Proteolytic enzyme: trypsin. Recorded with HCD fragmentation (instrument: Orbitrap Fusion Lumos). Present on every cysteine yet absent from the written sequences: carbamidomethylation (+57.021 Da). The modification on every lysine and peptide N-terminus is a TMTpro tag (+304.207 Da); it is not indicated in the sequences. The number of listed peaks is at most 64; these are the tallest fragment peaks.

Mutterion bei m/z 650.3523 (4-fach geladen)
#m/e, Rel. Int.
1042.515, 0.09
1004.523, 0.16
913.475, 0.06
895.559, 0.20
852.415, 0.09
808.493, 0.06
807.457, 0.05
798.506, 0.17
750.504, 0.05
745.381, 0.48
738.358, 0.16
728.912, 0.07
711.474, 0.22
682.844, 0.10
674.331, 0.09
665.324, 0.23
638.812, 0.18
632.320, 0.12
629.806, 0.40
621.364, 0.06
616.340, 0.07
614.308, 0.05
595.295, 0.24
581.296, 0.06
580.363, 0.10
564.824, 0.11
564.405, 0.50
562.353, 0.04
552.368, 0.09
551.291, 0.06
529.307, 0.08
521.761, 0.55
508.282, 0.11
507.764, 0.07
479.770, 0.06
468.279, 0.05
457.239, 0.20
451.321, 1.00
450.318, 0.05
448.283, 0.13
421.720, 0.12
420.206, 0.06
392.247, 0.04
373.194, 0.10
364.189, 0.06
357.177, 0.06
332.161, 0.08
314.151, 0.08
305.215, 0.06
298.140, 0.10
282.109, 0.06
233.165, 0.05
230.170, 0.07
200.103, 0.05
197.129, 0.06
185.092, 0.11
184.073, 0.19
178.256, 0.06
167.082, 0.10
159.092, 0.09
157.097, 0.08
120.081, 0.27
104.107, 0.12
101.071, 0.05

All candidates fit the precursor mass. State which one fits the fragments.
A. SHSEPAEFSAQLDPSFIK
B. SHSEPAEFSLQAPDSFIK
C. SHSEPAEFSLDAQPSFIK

SHSEPAEFSAQLDPSFIK, choice A. Matched fragment ions of the b and y series: 21 for A, 16 for B and 19 for C.

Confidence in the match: high, 99%
Annotated peaks:
451.321 → y1 +K
564.405 → y2 +I
711.474 → y3 +F
798.506 → y4 +S
895.559 → y5 +P
448.283 → y5++
392.247 → b1 +S
529.307 → b2 +H
616.340 → b3 +S
745.381 → b4 +E
373.194 → b4++
421.720 → b5++ +P
913.475 → b6 +A
457.239 → b6++
1042.515 → b7 +E
521.761 → b7++
595.295 → b8++ +F
638.812 → b9++ +S
674.331 → b10++ +A
738.358 → b11++ +Q
852.415 → b13++ +LD
364.189 → b4-H2O++
629.806 → b9-H2O++
665.324 → b10-H2O++
157.097 → internal-PS-CO
167.082 → internal-PS-H2O
185.092 → internal-PS
200.103 → internal-AQ
298.140 → internal-EPA
314.151 → internal-PSF-H2O
332.161 → internal-PSF
357.177 → internal-QLD
101.071 → immonium Q
120.081 → immonium F
305.215 → cleaved tag